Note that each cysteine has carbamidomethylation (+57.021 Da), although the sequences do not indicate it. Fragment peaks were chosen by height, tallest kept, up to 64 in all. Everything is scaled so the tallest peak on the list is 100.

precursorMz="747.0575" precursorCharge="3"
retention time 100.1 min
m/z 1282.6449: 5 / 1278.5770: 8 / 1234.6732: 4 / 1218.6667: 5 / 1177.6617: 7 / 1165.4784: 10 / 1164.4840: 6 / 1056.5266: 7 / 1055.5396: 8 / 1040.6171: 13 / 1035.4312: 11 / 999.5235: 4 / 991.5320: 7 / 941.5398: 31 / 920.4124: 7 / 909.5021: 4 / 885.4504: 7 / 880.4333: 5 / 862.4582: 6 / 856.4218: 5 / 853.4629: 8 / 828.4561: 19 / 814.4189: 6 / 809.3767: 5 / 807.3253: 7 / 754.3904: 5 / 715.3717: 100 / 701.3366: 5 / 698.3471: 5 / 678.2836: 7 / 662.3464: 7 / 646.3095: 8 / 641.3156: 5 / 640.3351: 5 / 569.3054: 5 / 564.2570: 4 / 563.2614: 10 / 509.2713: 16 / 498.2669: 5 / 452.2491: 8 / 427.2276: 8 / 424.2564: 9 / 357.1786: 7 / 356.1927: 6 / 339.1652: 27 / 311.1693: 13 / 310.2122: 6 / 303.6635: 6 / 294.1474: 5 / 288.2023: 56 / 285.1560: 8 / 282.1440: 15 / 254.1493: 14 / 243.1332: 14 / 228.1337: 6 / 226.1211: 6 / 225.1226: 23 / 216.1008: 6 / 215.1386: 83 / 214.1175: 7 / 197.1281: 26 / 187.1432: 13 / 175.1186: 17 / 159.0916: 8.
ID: EIGGLGM(ox)LSMGHVLIPQSDLR (60%); alternatively EIGGLGMLSM(ox)GHVLIPQSDLR (20%); alternatively ELGGLGMLSM(ox)GHVLIPQSDLR (20%)
Measured neutral mass: 2238.151 Da
Peak labels (best match):
715.3717	y6+
215.1386	a2+
288.2023	y2+
941.5398	y8+
339.1652	b4-H2O+
225.1226	b2-H2O+
828.4561	y7+
175.1186	y1+
509.2713	b6-H2O+
282.1440	b3-H2O+
243.1332	b2+
1040.6171	y9+
285.1560	internal-GGLG
452.2491	b5-H2O+
357.1786	b4+
1177.6617	y10+
885.4504	y16++
228.1337	internal-IGG
698.3471	y6-NH3+
856.4218	b9-H2O+
Another precursor seems to contribute: LTLEDLEDSWDR/2 at m/z 746.35, with y5+ 678.2836, y6+ 807.3253, b7+ 814.4189, y7+ 920.4124, y8+ 1035.4312, y9+ 1164.4840

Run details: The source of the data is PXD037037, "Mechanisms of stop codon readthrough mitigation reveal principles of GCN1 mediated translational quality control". The study covers Caenorhabditis elegans and Homo sapiens. The protein sample was treated with trypsin for digestion. The peptide ions were fragmented by HCD; the mass spectrometer was Q Exactive HF.